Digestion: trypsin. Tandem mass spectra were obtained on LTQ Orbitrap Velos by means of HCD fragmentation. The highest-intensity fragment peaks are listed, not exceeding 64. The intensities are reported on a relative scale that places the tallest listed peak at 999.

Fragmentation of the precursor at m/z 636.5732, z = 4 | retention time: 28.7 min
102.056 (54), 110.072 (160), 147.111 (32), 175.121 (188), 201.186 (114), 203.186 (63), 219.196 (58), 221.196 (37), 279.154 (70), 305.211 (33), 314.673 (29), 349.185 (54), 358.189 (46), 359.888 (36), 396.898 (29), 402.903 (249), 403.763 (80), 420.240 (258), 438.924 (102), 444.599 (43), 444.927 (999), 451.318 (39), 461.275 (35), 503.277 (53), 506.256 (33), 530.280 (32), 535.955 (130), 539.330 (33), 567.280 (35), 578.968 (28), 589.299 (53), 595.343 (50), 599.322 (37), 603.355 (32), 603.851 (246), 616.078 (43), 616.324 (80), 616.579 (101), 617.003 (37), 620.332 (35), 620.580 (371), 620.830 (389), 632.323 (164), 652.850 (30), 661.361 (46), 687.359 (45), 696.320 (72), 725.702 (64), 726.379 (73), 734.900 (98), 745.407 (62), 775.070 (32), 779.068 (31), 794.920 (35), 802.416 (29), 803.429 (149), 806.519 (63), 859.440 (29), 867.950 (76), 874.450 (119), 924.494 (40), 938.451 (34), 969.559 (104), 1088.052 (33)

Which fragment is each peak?
175.121 → y1+
806.519 → y4+
403.763 → y4++
461.275 → y5++
539.330 → y6++
359.888 → y6+++
603.851 → y7++
402.903 → y7+++
661.361 → y8++
734.900 → y9++
803.429 → y10++
535.955 → y10+++
867.950 → y11++
578.968 → y11+++
924.494 → y12++
420.240 → b1+
567.280 → b2+
696.320 → b3+
938.451 → b5+
595.343 → y7-NH3++
652.850 → y8-NH3++
726.379 → y9-NH3++
794.920 → y10-NH3++
859.440 → y11-NH3++
503.277 → b2-CH4SO+
745.407 → b4-CH4SO+
874.450 → b5-CH4SO+
620.580 → precursor-CH4SO++++
632.323 → precursor-NH3++++
102.056 → imm. E
110.072 → imm. H
305.211 → whole tag
620.830 → precursor-CH4SO++++ iso1

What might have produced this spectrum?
{"[iTRAQ8plex]-DM[Oxidation]ELEHFDERDK[iTRAQ8plex]AQR": 0.99}

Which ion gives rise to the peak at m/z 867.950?
Peak at m/z 867.950, assigned y11++: the last 11 residues (EHFDERDKAQR), charge 2+.

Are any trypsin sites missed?
The number of missed sites is 2: after R10 and K12.

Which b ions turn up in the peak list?
b1, b2, b3 and b5.

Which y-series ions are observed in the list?
y1, y4, y5, y6, y7, y8, y9, y10, y11 and y12.